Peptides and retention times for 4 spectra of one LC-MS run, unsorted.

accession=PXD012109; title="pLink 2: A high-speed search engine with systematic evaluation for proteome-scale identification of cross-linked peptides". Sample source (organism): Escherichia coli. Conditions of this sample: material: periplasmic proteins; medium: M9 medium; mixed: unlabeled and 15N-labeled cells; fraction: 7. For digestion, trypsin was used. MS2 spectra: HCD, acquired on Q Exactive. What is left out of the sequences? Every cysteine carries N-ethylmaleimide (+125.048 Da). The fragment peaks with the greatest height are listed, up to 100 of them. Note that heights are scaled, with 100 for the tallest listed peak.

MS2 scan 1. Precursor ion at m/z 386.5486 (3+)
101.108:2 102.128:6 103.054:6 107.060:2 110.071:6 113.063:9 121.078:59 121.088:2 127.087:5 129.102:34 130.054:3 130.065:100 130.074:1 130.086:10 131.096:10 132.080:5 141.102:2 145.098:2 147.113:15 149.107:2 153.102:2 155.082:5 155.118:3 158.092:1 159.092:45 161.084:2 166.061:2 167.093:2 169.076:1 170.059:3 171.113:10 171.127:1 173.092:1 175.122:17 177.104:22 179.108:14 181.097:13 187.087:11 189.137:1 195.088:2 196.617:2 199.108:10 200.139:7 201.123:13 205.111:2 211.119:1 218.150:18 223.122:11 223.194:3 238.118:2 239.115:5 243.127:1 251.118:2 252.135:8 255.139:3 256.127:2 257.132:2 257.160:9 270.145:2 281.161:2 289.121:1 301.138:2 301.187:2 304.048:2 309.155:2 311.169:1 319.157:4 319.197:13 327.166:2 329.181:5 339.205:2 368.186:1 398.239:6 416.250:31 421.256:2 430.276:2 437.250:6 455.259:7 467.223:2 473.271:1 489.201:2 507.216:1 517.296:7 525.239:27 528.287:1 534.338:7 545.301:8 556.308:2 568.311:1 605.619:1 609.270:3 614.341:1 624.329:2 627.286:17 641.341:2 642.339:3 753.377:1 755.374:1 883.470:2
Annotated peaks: y1 +K = 147.113; y2 +A = 218.150; y3 +T = 319.197; y4 +P = 416.250; y5 +T = 517.296; b2 +KA = 200.139; b3 +G = 257.160; b5 +PT = 455.259; b6 +W = 641.341; y1-H2O = 129.102; y1-NH3 = 130.086; y2-NH3 = 201.123; y3-H2O = 301.187; y4-H2O = 398.239; y8-H2O = 883.470; b5-H2O = 437.250; a1 = 101.108; GPT-H2O internal = 238.118; PTA-H2O internal = 252.135; GPT internal = 256.127; PTA internal = 270.145; AGPT internal = 327.166; immonium W = 159.092
First choice: KAGPTWTPTAK [almost certain]
Elution time: 28.2 minutes

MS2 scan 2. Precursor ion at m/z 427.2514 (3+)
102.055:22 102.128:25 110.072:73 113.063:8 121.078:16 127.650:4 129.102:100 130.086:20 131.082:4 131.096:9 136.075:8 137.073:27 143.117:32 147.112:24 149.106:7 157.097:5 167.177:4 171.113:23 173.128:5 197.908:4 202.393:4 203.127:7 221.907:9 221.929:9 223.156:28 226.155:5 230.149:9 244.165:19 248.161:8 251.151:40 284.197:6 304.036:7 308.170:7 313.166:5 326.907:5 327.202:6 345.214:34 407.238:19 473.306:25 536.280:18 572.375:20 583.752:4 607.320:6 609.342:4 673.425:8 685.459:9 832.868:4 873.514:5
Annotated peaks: y1 +K = 147.112; y2 +T = 248.161; y3 +P = 345.214; y4 +K = 473.306; y6 +SL = 673.425; y8 +EA = 873.514; b2 +HL = 251.151; b3 +G = 308.170; b4 +V = 407.238; b5 +E = 536.280; b6 +A = 607.320; y1-H2O = 129.102; y1-NH3 = 130.086; y2-H2O = 230.149; y3-H2O = 327.202; a2 = 223.156; LG-CO internal = 143.117; GV internal = 157.097; LG internal = 171.113; KP internal = 226.155; immonium E = 102.055; immonium H = 110.072
First choice: HLGVEASLKPTK [almost certain]
Elution time: 32.6 minutes

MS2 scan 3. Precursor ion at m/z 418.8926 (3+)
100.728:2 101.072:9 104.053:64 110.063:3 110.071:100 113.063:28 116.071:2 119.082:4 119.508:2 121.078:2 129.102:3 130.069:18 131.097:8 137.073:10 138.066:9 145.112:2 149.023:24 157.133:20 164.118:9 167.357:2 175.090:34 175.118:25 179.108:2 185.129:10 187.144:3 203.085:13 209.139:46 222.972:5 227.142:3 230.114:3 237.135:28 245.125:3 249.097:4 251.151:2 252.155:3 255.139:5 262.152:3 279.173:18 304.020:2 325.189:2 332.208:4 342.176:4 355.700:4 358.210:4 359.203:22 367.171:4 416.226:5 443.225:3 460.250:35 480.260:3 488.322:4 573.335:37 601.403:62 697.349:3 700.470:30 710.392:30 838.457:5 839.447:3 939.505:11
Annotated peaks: y1 +R = 175.118; y2 +S = 262.152; y3 +P = 359.203; y4 +T = 460.250; y5 +L = 573.335; y6 +H = 710.392; y6 2+ = 355.700; y7 +Q = 838.457; y8 +T = 939.505; b2 +MA = 203.085; y2-NH3 = 245.125; y3-NH3 = 342.176; y4-NH3 = 443.225; a2 = 175.090; AL-CO internal = 157.133; AL internal = 185.129; TQ internal = 230.114; HL internal = 251.151; TQH internal = 367.171; LTQH internal = 480.260; immonium Q = 101.072; immonium M = 104.053; immonium H = 110.071
First choice: MALTQHLTPSR [almost certain]
Elution time: 34.4 minutes

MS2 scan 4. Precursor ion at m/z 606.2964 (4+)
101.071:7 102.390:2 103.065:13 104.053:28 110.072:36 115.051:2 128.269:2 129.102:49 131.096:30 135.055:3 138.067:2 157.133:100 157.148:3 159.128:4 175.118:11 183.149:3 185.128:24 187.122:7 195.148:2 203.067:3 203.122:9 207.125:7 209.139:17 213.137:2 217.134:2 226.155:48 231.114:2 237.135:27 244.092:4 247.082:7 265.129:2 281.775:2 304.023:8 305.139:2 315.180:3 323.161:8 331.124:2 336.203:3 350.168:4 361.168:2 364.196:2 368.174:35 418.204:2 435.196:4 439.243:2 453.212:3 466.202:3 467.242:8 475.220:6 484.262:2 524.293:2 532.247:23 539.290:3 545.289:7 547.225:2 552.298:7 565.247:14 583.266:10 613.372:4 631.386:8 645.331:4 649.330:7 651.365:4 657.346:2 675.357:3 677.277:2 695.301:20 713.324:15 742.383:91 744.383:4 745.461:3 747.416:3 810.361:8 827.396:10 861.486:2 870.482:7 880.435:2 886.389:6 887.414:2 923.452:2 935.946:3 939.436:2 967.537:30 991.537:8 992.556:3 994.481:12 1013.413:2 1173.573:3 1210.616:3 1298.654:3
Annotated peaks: y1 +R = 175.118; y4 +GGE = 418.204; y5 +G = 475.220; y6 +G = 532.247; y7 +L = 645.331; y8 +P = 742.383; y9 +K = 870.482; y10 +P = 967.537; y10 2+ = 484.262; y12 +DQ = 1210.616; y13 2+ +S = 649.330; y18 2+ = 886.389; y19 2+ +V = 935.946; b2 +AL = 185.128; b5 +MVH = 552.298; b6 +V = 651.365; b9 +GGD = 880.435; b10 +N = 994.481; y11-H2O 2+ = 539.290; a2 = 157.133; GG internal = 115.051; SD internal = 203.067; VH-CO internal = 209.139; PK internal = 226.155; VH internal = 237.135; DQ internal = 244.092; SDQ internal = 331.124; VHV internal = 336.203; MVH internal = 368.174; MVHV internal = 467.242; immonium Q = 101.071; immonium M = 104.053; immonium H = 110.072
First choice: ALMVHVGGDNMSDQPKPLGGGGER [almost certain]
Elution time: 40.4 minutes